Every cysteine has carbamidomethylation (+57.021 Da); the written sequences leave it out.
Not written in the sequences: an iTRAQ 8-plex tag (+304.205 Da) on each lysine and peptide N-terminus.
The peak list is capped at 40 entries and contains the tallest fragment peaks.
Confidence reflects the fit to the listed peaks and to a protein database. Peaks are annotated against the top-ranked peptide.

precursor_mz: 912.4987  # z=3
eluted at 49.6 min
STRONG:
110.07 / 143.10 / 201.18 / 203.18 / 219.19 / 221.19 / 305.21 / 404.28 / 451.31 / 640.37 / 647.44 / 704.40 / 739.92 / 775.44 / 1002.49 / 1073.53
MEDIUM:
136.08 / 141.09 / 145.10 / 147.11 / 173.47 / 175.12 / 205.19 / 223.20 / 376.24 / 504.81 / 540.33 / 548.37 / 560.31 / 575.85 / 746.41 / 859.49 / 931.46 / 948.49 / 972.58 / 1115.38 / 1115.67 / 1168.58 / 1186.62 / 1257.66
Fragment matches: 175.12 [y1 +R] | 560.31 [y5] | 931.46 [y8 +NQE] | 1002.49 [y9 +A] | 1073.53 [y10 +A] | 1186.62 [y11 +L] | 1257.66 [y12 +A] | 504.81 [b4²⁺] | 540.33 [b5²⁺ +A] | 575.85 [b6²⁺ +A] | 640.37 [b7²⁺ +E] | 704.40 [b8²⁺ +Q] | 739.92 [b9²⁺ +A] | 775.44 [b10²⁺ +A]
Suggested sequence: AKAEAAEQAALAANQESNIAR
Estimated confidence: confident
Chemical formula: C101[13C]14H195N35[15N]2O39; Calculated monoisotopic mass: 2734.4823 Da; Error: -2.9 ppm; Matched intensity: 39%; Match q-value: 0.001; Residues whose order the peaks leave open: A1-E4, N14-E16, S17-A20

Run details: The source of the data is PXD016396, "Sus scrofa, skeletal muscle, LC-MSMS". The sample is from Sus scrofa domesticus. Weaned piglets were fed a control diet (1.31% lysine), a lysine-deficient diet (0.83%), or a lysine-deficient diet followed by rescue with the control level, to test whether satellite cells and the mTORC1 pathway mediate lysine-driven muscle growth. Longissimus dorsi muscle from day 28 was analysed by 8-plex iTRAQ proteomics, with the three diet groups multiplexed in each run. Experimental condition: run type: fraction series; strain: Duroc x Landrace x Large White crossbred; material: longissimus dorsi skeletal muscle; multiplexed diets: control (1.31% lysine), lysine deficiency (0.83% lysine), lysine rescue, pooled reference; fraction: 12. The protein sample was treated with trypsin for digestion. Spectra were recorded on Orbitrap Fusion using HCD fragmentation.